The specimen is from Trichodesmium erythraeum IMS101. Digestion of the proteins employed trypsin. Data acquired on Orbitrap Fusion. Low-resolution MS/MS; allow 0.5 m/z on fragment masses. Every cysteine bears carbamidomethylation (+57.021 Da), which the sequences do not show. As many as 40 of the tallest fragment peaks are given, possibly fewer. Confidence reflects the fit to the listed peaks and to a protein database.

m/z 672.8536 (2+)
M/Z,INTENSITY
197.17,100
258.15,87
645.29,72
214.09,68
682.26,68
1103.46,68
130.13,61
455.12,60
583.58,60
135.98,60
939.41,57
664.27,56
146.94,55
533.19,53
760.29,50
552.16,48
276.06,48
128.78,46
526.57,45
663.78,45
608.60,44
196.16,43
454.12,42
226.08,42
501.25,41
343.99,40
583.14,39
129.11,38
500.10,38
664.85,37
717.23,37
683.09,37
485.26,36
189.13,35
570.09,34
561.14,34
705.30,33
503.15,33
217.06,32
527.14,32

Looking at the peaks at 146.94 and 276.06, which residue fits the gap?
Delta = 129.12; match: glutamate (E) (residue mass 129.04).

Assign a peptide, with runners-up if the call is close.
{"QLDDLDKQIEK": "99%"}

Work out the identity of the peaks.
  146.94 y1
  276.06 y2
  645.29 y5
  760.29 y6
  1103.46 y9
  552.16 y9²⁺
  454.12 b4-H2O
  455.12 b4-NH3
  682.26 b6-H2O
  214.09 a2
  663.78 parent-H2O²⁺
  683.09 b6-H2O+i